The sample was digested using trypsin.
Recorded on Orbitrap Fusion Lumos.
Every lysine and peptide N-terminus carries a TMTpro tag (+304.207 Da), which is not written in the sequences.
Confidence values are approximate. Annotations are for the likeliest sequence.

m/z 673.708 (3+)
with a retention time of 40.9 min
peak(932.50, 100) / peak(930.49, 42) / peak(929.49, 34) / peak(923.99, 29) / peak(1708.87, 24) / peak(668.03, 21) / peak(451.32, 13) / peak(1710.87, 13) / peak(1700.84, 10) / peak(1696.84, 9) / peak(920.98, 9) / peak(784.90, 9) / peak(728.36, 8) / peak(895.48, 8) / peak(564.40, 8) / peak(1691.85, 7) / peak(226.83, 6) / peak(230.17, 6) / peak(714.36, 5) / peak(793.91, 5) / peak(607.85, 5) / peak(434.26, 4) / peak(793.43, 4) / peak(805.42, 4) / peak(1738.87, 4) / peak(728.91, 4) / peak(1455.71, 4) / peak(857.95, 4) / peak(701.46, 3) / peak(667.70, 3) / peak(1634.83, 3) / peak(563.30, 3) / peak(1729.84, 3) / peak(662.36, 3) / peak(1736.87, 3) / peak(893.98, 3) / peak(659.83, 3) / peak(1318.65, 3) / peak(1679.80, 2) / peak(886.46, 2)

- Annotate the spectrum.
  451.32 y1 | 564.40 y2 | 701.46 y3 | 607.85 y7^2+ | 728.91 y9^2+ | 793.43 y10^2+ | 434.26 b1 | 563.30 b2 | 805.42 b4 | 1318.65 b8 | 659.83 b8^2+ | 1455.71 b9 | 728.36 b9^2+ | 784.90 b10^2+ | 667.70 parent-H2O^3+ | 668.03 parent-NH3^3+

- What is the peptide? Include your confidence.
  EELERENNHLK
Confidence: secure